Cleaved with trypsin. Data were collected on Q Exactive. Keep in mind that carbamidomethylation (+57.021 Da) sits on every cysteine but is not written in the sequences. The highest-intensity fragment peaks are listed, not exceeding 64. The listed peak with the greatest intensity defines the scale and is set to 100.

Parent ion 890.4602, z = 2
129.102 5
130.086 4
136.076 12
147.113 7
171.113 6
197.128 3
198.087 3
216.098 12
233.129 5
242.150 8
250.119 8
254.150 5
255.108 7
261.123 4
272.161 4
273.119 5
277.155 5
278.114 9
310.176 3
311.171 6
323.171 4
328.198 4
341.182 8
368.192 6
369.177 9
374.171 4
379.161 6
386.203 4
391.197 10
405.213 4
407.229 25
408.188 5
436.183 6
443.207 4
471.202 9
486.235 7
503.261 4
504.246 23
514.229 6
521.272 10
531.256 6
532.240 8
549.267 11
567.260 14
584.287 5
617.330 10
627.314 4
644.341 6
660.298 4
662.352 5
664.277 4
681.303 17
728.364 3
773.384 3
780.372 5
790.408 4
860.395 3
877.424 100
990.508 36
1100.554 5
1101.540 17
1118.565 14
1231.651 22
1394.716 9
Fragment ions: 877.424 y7, 990.508 y8, 407.229 y3, 1231.651 y10, 1101.540 y9-NH3, 681.303 y5, 1118.565 y9, 567.260 y4, 136.076 immonium Y, 216.098 internal TN, 549.267 b5, 521.272 a5, 391.197 internal NYL, 471.202 internal PVNC, 278.114 internal NY, 369.177 b4-NH3, 1394.716 y11, 242.150 internal LQ, 532.240 b5-NH3, 250.119 internal NY-CO, 147.113 y1, 255.108 internal GTN-H2O, 379.161 internal TNY, 311.171 internal PVN, 531.256 b5-H2O, 171.113 b2, 644.341 b6-H2O, 436.183 internal GTNY, 368.192 b4-H2O, 273.119 internal GTN, 662.352 b6, 780.372 y6, 129.102 y1-H2O, 233.129 internal PY-CO, 277.155 internal YL, 254.150 b3-H2O, 130.086 y1-NH3, 790.408 b7, 272.161 b3, 261.123 internal PY, 405.213 internal YLQ, 386.203 b4, 664.277 y5-NH3, 860.395 y7-NH3, 198.087 internal TN-H2O, 773.384 b7-NH3, 310.176 y2, 197.128 internal PV
Ranked matches:
1. LGTNYLQLPVNCPYK, confident
Mods: only the fixed ones | Molecular formula: C81H126N20O23S | Matched intensity: 83% | Cleavages seen: 13 of 14 | Precursor neutral mass: 1778.906 Da